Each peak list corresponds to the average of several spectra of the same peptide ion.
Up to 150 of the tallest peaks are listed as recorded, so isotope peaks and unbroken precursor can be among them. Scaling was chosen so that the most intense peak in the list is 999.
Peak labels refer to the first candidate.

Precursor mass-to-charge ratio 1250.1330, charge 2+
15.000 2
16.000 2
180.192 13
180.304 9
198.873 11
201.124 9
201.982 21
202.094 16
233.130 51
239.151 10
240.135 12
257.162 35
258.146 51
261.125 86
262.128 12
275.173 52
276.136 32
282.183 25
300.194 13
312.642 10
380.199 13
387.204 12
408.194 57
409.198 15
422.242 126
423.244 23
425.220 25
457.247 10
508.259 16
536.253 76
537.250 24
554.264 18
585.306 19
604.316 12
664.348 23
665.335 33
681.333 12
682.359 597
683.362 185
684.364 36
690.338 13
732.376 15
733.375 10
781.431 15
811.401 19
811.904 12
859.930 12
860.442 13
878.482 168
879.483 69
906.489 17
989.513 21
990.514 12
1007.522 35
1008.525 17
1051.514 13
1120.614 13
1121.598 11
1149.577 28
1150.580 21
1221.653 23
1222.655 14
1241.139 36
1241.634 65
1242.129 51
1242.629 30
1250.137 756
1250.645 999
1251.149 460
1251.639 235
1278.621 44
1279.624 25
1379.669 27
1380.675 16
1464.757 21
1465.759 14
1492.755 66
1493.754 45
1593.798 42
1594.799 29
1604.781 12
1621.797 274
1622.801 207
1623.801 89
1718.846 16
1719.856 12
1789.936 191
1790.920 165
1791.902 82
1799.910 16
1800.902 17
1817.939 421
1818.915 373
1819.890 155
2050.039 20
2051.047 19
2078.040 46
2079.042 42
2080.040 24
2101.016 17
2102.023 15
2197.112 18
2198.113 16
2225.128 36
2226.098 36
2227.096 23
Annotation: 275.173 (y2) | 422.242 (y3) | 585.306 (y4) | 682.359 (y5) | 781.431 (y6) | 878.482 (y7) | 1007.522 (y8) | 1120.614 (y9) | 1221.653 (y10) | 1593.798 (y13) | 2101.016 (y17) | 201.124 (b2) | 300.194 (b3) | 906.489 (b8) | 1149.577 (b10) | 1278.621 (b11) | 1379.669 (b12) | 690.338 (b12²⁺) | 1492.755 (b13) | 1621.797 (b14) | 811.401 (b14²⁺) | 1718.846 (b15) | 859.930 (b15²⁺) | 2078.040 (b18) | 257.162 (y2-H2O) | 258.146 (y2-NH3) | 665.335 (y5-NH3) | 989.513 (y8-H2O) | 282.183 (b3-H2O) | 732.376 (b7-H2O) | 681.333 (b12-H2O²⁺) | 1604.781 (b14-NH3) | 1799.910 (b16-H2O) | 1121.598 (a10) | 1464.757 (a13) | 2050.039 (a18) | 1241.139 (prec-H2O²⁺) | 1241.634 (prec-NH3²⁺) | 1250.137 (prec²⁺) | 233.130 (int. PY-CO) | 261.125 (int. PY) | 276.136 (int. FQ) | 387.204 (int. VVGM) | 408.194 (int. PYF) | 457.247 (int. PVPY) | 536.253 (int. PYFQ) | 604.316 (int. PVPYF) | 262.128 (int. PY 13C) | 409.198 (int. PYF 13C) | 423.244 (y3 13C) | 537.250 (int. PYFQ 13C) | 683.362 (y5 13C) | 684.364 (y5 13C2) | 733.375 (b7-H2O 13C) | 811.904 (b14²⁺ 13C) | 860.442 (b15²⁺ 13C) | 879.483 (y7 13C) | 990.514 (y8-H2O 13C) | 1008.525 (y8 13C) | 1150.580 (b10 13C) | 1222.655 (y10 13C) | 1242.129 (prec-NH3²⁺ 13C) | 1242.629 (prec-NH3²⁺ 13C2) | 1250.645 (prec²⁺ 13C) | 1251.149 (prec²⁺ 13C2) | 1251.639 (prec²⁺ 13C3) | 1279.624 (b11 13C) | 1380.675 (b12 13C) | 1465.759 (a13 13C) | 1493.754 (b13 13C) | 1594.799 (y13 13C) | 1622.801 (b14 13C) | 1623.801 (b14 13C2) | 1719.856 (b15 13C) | 1800.902 (b16-H2O 13C) | 2051.047 (a18 13C) | 2079.042 (b18 13C) | 2080.040 (b18 13C2) | 2102.023 (y17 13C)
Peptide call: ISVVGMYRNEETLEPVPYFQK
Confidence: 0.99
Calculated monoisotopic mass: 2498.2515 Da; Matched intensity: 77%; From protein: Uracil phosphoribosyltransferase (upp, P0A8F0); Taxon: Escherichia coli; Order not fixed by the main ion series: I1-S2, G5-R8, N9-E10, Q20-K21

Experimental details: Sample from Escherichia coli. Fragmentation type: HCD.